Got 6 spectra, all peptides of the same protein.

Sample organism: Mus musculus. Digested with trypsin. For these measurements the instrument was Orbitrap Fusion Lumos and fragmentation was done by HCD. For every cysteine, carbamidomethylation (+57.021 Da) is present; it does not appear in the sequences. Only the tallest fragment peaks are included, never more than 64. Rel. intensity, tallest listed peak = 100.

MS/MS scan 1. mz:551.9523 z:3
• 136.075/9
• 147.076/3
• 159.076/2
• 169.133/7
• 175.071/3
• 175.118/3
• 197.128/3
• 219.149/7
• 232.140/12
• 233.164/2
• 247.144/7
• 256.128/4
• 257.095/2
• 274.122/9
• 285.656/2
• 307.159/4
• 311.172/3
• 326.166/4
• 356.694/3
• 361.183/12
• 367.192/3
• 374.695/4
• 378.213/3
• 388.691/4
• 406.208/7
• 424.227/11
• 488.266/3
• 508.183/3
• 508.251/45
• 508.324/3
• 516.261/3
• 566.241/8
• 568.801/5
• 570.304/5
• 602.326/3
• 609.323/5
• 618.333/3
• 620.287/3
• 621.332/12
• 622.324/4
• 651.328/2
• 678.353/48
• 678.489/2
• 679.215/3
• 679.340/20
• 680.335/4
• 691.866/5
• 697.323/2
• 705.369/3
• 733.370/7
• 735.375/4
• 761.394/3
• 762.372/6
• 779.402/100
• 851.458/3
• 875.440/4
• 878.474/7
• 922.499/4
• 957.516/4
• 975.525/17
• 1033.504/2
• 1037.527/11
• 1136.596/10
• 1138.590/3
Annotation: Y immonium 136.075, int. TG 159.076, int. PV-CO 169.133, y1 175.118, int. PV 197.128, y2 232.140, b2 274.122, y5++ 311.172, y3 361.183, int. K(+114.04)Y-CO 378.213, b5++ 388.691, int. K(+114.04)Y 406.208, y9++ 488.266, y4 508.251, b3 516.261, int. CK(+114.04)Y 566.241, int. K(+114.04)YPV 602.326, y5 621.332, y6 678.353, y7-H2O 761.394, y7-NH3 762.372, y7 779.402, b6 875.440, y8 878.474, y9-H2O 957.516, y9 975.525, b8 1033.504, y10 1138.590
Rank 1: ICK(+114.04)YPVTGLFEGR, 99%

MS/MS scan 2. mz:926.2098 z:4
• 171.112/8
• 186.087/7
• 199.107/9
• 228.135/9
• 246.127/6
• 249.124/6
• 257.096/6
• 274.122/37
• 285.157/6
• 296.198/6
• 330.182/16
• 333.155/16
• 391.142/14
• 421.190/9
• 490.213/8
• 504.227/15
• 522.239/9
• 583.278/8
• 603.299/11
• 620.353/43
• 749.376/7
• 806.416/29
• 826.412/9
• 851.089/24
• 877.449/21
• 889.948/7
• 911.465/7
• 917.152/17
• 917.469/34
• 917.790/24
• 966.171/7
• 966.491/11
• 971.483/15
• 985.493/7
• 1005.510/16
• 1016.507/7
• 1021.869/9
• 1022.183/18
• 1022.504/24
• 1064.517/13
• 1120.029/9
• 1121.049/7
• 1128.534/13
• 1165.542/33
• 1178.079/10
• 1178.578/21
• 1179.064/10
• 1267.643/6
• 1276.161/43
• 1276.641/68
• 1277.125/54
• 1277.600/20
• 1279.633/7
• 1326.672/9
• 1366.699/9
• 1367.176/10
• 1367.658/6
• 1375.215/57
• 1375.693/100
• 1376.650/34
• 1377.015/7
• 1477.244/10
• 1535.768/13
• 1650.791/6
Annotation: int. PT-CO 171.112, int. QG 186.087, int. PT 199.107, int. VQ 228.135, a2 246.127, int. FT 249.124, b2 274.122, int. VQG 285.157, int. PVV 296.198, int. QGF 333.155, b3 421.190, b4-H2O 504.227, b4 522.239, y10++ 583.278, b5-H2O 603.299, y5 620.353, b6 749.376, y7 806.416, y22+++ 851.089, y8 877.449, y16++ 889.948, y25+++ 966.171, y17++ 971.483, y9 1005.510, y18++ 1064.517, y19-NH3++ 1120.029, y19++ 1128.534, y10 1165.542, y20++ 1178.079, y20++ M+1 1178.578, y22-NH3++ 1267.643, y22++ 1276.161, y23++ 1326.672, y24-NH3++ 1366.699, y24++ 1375.215, b26++ 1477.244, y14 1535.768, y15 1650.791
Rank 1: LCFTVQGFPTPVVQWYKDGSLICQAGEPGKYR, 99%

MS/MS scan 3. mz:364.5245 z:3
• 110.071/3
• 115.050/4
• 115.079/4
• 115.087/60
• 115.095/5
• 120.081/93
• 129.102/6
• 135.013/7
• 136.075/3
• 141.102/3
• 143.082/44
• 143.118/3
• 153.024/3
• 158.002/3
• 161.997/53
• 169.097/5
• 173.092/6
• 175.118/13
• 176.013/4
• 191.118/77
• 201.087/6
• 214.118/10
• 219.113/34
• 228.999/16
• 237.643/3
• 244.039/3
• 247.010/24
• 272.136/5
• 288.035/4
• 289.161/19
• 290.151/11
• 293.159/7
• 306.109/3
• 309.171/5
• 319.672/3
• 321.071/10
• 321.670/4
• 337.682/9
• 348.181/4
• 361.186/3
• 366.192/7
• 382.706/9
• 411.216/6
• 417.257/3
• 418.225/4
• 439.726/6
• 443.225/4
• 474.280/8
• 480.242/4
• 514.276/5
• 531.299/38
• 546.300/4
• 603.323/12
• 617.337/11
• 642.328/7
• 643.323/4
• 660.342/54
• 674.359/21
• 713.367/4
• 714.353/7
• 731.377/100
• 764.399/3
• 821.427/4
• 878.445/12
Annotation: a2 115.087, F immonium 120.081, b2 143.082, int. AE-CO 173.092, y1 175.118, int. AF-CO 191.118, int. AE 201.087, b3 214.118, int. AF 219.113, y2-NH3 272.136, y2 289.161, int. AAF 290.151, y4-H2O++ 321.670, b4 361.186, y5++ 366.192, y6++ 439.726, int. AEK(+114.04) 443.225, y3-NH3 514.276, y3 531.299, y4-H2O 642.328, y4 660.342, y5-H2O 713.367, y5-NH3 714.353, y5 731.377, y6 878.445
Rank 1: AAAFAEK(+114.04)NR, 99%

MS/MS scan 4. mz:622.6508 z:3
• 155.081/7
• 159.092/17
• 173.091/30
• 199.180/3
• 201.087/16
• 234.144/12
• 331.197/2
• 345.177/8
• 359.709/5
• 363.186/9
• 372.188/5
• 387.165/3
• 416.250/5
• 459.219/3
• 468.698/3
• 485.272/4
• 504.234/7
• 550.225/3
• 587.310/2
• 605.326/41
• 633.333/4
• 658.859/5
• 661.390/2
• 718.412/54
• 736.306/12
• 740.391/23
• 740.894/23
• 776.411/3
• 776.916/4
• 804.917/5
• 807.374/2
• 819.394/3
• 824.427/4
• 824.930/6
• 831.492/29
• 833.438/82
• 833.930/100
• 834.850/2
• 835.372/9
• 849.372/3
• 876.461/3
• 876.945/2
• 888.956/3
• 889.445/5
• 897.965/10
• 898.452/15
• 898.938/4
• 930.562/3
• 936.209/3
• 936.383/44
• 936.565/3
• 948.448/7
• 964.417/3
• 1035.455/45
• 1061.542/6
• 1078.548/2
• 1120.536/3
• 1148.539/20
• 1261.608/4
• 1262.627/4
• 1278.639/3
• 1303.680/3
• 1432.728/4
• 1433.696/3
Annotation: W immonium 159.092, a2 173.091, b2 201.087, y2 234.144, y3-H2O 345.177, y5++ 359.709, y3 363.186, int. K(+114.04)E 372.188, b3 387.165, y6++ 416.250, int. K(+114.04)ES 459.219, b7++ 468.698, int. LK(+114.04)E 485.272, b4 550.225, y4-H2O 587.310, y4 605.326, y10++ 658.859, y5 718.412, y11++ 740.391, y11++ M+1 740.894, y12-H2O++ 824.427, y12-NH3++ 824.930, y6 831.492, y12++ 833.438, y13-H2O++ 888.956, y13-NH3++ 889.445, y13++ 897.965, y7 930.562, b7 936.383, b8 1035.455, a9 1120.536, b9 1148.539, b10 1261.608
Rank 1: AEWYRDDVLLK(+114.04)ESK, 99%

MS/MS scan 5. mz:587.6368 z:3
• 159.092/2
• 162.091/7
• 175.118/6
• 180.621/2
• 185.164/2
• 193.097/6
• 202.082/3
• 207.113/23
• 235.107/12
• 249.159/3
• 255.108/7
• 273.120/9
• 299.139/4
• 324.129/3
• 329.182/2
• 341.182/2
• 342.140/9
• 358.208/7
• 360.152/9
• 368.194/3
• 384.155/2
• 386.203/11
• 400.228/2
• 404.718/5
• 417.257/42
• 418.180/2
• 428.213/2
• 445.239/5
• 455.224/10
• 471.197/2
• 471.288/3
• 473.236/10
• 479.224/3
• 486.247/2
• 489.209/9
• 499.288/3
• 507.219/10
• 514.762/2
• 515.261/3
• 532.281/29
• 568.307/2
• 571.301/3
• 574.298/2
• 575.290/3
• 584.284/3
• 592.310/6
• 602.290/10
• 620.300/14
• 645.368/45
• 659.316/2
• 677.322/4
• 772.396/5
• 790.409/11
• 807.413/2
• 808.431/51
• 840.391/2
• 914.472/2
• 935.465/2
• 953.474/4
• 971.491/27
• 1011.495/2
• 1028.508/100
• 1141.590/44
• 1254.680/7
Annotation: y1 175.118, int. SGG 202.082, a2 207.113, b2 235.107, int. GGSA 273.120, int. GSAI 329.182, int. GYY 384.155, y2-NH3 400.228, y5++ 404.718, y2 417.257, a6 479.224, y6++ 486.247, b6-H2O 489.209, b6 507.219, y7++ 514.762, y3-NH3 515.261, y3 532.281, y8++ 571.301, a7 592.310, b7-H2O 602.290, b7 620.300, y4 645.368, b9-H2O 772.396, b9 790.409, y14++ 807.413, y5 808.431, b10-H2O 935.465, b10 953.474, y6 971.491, y7-NH3 1011.495, y7 1028.508, y8 1141.590, y9 1254.680
Rank 1: FSGGSAIIGYYLDK(+114.04)R, 99%

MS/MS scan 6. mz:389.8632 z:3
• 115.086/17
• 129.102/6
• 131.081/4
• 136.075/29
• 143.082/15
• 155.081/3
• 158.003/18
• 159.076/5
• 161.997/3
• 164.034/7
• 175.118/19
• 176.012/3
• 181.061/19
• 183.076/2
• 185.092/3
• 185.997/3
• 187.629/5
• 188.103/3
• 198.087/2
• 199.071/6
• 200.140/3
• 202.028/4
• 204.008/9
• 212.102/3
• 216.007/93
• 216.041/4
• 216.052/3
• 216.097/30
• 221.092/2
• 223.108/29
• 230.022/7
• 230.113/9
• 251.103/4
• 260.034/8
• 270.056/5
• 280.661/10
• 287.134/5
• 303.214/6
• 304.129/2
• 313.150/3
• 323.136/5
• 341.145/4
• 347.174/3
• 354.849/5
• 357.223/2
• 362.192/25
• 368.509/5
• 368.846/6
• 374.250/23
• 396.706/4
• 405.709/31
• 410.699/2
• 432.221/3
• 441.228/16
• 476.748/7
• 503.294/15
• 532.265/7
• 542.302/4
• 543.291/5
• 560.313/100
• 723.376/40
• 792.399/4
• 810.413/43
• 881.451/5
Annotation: int. AA-CO 115.086, int. AS-CO 131.081, Y immonium 136.075, int. AA 143.082, int. AS 159.076, y1 175.118, y3++ 187.629, a2 188.103, b2-H2O 198.087, b2-NH3 199.071, int. AK 200.140, int. AAS-H2O 212.102, b2 216.097, int. YG 221.092, int. SY-CO 223.108, int. AAS 230.113, int. SY 251.103, y5++ 280.661, b3 287.134, y2 303.214, b4-NH3 341.145, y3-NH3 357.223, y6++ 362.192, y3 374.250, y7-H2O++ 396.706, y7++ 405.709, y8-H2O++ 432.221, y8++ 441.228, y9++ 476.748, y4 503.294, y10-NH3++ 532.265, y5-H2O 542.302, y5-NH3 543.291, y5 560.313, y6 723.376, y7-H2O 792.399, y7 810.413, y8 881.451
Rank 1: SQAASYGEAKR, 99%

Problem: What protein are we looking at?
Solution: Myomesin 2 (Myom2, Q14BI5).

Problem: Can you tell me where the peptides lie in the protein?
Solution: SQAASYGEAKR (91-101), LCFTVQGFPTPVVQWYKDGSLICQAGEPGKYR (173-204), AEWYRDDVLLKESK (314-327), ICKYPVTGLFEGR (439-451), FSGGSAIIGYYLDKR (736-750), AAAFAEKNR (1335-1343).

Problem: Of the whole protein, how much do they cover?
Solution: 6% of the protein: 94 of 1463 residues.